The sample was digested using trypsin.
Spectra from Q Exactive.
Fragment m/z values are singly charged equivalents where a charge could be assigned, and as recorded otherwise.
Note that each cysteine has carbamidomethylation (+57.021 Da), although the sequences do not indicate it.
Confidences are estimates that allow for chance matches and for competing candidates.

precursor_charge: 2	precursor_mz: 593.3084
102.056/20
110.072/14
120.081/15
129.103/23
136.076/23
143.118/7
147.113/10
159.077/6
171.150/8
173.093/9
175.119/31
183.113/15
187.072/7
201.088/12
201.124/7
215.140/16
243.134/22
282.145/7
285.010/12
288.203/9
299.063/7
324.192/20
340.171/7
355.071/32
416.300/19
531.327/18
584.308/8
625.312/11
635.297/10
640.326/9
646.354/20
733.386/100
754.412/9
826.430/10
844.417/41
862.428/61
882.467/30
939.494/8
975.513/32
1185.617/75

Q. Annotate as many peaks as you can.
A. 102.056 -> imm. E, 175.119 -> y_1, 183.113 -> a_2, 215.140 -> LE-CO internal, 243.134 -> LE internal, 288.203 -> y_2, 324.192 -> b_3, 416.300 -> y_3, 531.327 -> y_4, 584.308 -> precursor-H2O(2+), 646.354 -> y_5, 733.386 -> y_6, 844.417 -> y_7-H2O, 862.428 -> y_7, 975.513 -> y_8, 1185.617 -> precursor

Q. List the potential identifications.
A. [Gln->pyro-Glu]-QVLESDDKLR
Probability: 99%

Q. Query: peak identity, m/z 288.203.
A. Identity of m/z 288.203: y_2 - the last 2 residues (LR), charge 1+.

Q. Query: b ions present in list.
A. b3.

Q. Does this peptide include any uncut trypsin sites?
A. 1 missed, following K8.

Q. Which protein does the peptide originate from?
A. Trypanothione synthetase, putative (30M24.395, Q586P2), residues 287 to 296.